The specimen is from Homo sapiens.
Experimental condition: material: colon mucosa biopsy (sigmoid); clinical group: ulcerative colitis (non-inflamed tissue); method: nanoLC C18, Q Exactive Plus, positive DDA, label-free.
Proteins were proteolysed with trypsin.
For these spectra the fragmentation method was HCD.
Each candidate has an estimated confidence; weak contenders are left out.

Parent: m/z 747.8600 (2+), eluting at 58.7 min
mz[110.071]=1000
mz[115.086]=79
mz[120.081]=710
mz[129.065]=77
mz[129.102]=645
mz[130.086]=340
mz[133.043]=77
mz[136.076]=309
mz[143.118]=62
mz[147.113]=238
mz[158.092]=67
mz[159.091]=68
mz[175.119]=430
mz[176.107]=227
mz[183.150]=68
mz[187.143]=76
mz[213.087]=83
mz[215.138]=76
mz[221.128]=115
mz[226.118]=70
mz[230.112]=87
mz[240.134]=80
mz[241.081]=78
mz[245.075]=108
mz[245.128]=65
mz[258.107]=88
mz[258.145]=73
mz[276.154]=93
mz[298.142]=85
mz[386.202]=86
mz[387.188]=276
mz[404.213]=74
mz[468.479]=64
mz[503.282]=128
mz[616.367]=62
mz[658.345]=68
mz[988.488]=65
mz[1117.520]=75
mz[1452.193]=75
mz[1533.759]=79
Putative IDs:
* FTQEDEQLVQEK picked at isotope +1, fairly high
Mods: none; Formula: C64H100N16O25; Calculated monoisotopic mass: 1492.7046 Da; Share of listed intensity explained: 44%; Bonds covered: 6 of 11; From protein: NFX1-type zinc finger-containing protein 1 (ZNFX1, Q9P2E3); Position in protein: 1801-1812; Neutral mass: 1493.705 Da (M+1 peak); Residues whose order the peaks leave open: F1-E4, D5-Q7
Peaks accounted for:
m/z 120.081: imm(F)
m/z 129.102: y1-H2O
m/z 130.086: y1-NH3
m/z 387.188: y3-NH3
m/z 147.113: y1
m/z 503.282: y4
m/z 221.128: a2
m/z 276.154: y2
m/z 386.202: y3-H2O
m/z 404.213: y3
m/z 258.145: y2-H2O
m/z 988.488: y8
m/z 616.367: y5